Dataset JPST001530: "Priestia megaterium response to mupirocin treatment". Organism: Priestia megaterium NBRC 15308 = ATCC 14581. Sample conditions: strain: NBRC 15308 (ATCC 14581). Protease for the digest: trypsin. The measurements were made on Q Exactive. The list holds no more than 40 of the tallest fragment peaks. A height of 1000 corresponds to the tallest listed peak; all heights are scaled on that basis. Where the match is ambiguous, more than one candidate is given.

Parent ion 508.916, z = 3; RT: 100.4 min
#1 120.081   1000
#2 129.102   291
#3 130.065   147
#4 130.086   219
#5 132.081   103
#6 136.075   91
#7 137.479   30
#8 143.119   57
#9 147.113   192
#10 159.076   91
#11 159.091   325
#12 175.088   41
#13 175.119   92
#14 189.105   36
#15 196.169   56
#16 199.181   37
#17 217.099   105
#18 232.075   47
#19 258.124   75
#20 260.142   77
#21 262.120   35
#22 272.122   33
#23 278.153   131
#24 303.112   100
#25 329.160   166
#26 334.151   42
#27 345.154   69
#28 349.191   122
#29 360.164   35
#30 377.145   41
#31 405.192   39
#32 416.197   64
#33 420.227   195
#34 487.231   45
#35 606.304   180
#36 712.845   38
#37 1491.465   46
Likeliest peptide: LCQAAVDAFWAAMK
Confidence: very strong
Other possibilities: none
Share of listed intensity explained: 77%
Bond coverage: 9 of 13
Precursor neutral mass: 1523.726 Da
Fragment ions:
  147.113 y1
  278.153 y2
  349.191 y3
  420.227 y4
  606.304 y5
  217.099 b2
  345.154 b3
  416.197 b4
  487.231 b5
  129.102 y1-H2O
  130.086 y1-NH3
  260.142 y2-H2O
  189.105 a2
  232.075 int. CQ
  258.124 int. WA
  303.112 int. CQA
  329.160 int. WAA
  405.192 int. AFW
  120.081 immonium F
  159.091 immonium W